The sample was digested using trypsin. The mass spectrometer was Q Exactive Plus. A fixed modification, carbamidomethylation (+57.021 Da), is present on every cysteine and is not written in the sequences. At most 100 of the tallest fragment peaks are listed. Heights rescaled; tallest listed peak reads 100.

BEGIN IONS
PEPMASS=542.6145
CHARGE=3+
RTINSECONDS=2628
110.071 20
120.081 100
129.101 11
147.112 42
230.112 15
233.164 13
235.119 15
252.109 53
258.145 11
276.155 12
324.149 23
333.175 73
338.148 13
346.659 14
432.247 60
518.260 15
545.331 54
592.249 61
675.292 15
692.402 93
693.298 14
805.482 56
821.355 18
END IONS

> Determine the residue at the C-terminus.
That is lysine (K).

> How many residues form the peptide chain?
Length: 14 residues.

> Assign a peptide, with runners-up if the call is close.
NHPENTQLFLVGEK 0.99

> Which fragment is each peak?
Imm-H: 110.071
Imm-F: 120.081
y1-18: 129.101
y1: 147.112
int TQ: 230.112
int HP: 235.119
b2: 252.109
y2-18: 258.145
y2: 276.155
y3: 333.175
b6-18^2: 338.148
y4: 432.247
y5: 545.331
b5: 592.249
b6-18: 675.292
y6: 692.402
b6: 693.298
y7: 805.482
b7: 821.355

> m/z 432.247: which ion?
That's y4 at m/z 432.247, in other words the last 4 residues (VGEK), charge 1+.

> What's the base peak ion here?
m/z 120.081 is assigned as Imm-F, that is, the immonium ion of phenylalanine.

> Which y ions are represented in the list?
y1, y2, y3, y4, y5, y6 and y7.